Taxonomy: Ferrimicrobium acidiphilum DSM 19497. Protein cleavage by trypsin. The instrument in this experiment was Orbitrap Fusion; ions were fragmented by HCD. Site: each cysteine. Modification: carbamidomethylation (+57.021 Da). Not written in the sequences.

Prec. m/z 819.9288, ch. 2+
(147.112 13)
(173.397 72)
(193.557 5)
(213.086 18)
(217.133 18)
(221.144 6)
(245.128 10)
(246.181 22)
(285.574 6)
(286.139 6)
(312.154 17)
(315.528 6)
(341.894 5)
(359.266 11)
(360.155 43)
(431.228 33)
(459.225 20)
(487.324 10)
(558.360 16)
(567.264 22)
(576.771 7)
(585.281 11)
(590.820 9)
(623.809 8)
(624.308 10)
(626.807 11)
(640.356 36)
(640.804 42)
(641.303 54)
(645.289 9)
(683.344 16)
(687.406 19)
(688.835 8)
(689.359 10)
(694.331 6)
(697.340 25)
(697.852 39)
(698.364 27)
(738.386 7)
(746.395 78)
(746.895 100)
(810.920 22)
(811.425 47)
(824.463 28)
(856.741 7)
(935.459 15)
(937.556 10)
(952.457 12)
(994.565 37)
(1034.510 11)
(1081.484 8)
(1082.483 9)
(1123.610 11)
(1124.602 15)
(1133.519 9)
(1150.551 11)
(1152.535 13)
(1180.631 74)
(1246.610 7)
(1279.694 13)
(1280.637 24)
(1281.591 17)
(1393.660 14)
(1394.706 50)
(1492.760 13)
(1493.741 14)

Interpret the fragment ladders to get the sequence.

The precursor ion (m/z 819.9288, charge 2+) has a neutral mass of 1637.843 Da.

y fragments, read from the C-terminus, starting with one water and one proton (19.018):
y1 147.112: +128.094 = K
y2 246.181: +99.069 = V
y3 359.266: +113.085 = L/I
y4 487.324: +128.058 = Q
y5 558.360: +71.036 = A
y6 687.406: +129.046 = E
y7 824.463: +137.057 = H
y8 937.556: +113.093 = L/I
y9 994.565: +57.009 = G
y10 1123.610: +129.045 = E
y11 1180.631: +57.021 = G
y12 1279.694: +99.063 = V
Difference between MH+ and the last y ion: 359.16 = an unread stretch

b ladder (N-terminus first), start = proton (1.007):
b2 245.128: +244.121 = a mass that would fit F + P, or L/I + M
b3 360.155: +115.027 = D
b4 459.225: +99.070 = V
b ion 645.289: +186.064 = a mass that would fit W, or A + D, or E + G
b ion 952.457: +307.168 = an unread stretch
b ion 1081.484: +129.027 = E
b ion 1152.535: +71.051 = A
b ion 1393.660: +241.125 = a mass that would fit L/I + Q
Gap from the last b ion to MH+ - H2O: 227.18 = a mass that would fit K + V

That gives [244.121]DVGEGLHEAQLVK; these steps do not settle the rest. L stands for leucine or isoleucine, which have the same mass.

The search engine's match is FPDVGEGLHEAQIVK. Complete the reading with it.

244.121: FP, 244.121 by calculation
Its calculated mass is 1637.841 Da, and the precursor gives 1637.843.

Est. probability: 0.99
Peak annotations: 147.11 y1; 213.09 internal PD; 217.13 a2; 245.13 b2; 246.18 y2; 286.14 internal VGE; 312.15 internal PDV; 359.27 y3; 360.16 b3; 431.23 a4; 459.23 b4; 487.32 y4; 558.36 y5; 576.77 b11++; 590.82 y11++; 640.36 y12++; 640.80 b12++; 641.30 b12++ 13C; 645.29 b6; 687.41 y6; 688.84 b13-NH3++; 689.36 y13-NH3++; 697.34 b13++; 746.40 y14++; 746.90 y14++ 13C; 810.92 p-H2O++; 811.43 p-NH3++; 824.46 y7; 937.56 y8; 952.46 b9; 994.57 y9; 1081.48 b10; 1082.48 b10 13C; 1123.61 y10; 1152.54 b11; 1180.63 y11; 1279.69 y12; 1393.66 b13; 1492.76 b14